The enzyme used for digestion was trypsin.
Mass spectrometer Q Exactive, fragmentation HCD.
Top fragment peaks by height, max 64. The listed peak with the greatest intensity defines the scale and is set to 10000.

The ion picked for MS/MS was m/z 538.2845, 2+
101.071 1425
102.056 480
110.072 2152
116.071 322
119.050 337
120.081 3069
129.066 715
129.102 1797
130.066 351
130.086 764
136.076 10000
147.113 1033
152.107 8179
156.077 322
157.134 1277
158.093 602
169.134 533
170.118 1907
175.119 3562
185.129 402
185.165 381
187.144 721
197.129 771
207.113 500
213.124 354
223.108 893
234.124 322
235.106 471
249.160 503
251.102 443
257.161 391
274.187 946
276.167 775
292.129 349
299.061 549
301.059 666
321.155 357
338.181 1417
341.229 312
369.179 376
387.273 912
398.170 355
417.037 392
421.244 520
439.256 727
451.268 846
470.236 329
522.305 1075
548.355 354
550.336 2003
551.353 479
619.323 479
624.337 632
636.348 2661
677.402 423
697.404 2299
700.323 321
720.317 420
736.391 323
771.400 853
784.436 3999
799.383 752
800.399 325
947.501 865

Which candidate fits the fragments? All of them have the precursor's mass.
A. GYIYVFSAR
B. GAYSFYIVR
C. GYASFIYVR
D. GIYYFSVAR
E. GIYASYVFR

Which one? B, GAYSFYIVR. Matches (b and y ions) = 1 for A, 9 for B, 6 for C, 1 for D and 1 for E.

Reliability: almost certain, 99%
Peak assignments: 101.071 = a(2), 120.081 = F immonium, 129.066 = b(2), 136.076 = Y immonium, 158.093 = y(1)-NH3, 175.119 = y(1), 207.113 = int AY-CO, 223.108 = int YS-CO, 235.106 = int AY, 251.102 = int YS, 257.161 = y(2)-NH3, 274.187 = y(2), 292.129 = b(3), 387.273 = y(3), 398.170 = int YSF, 550.336 = y(4), 697.404 = y(5), 784.436 = y(6), 947.501 = y(7)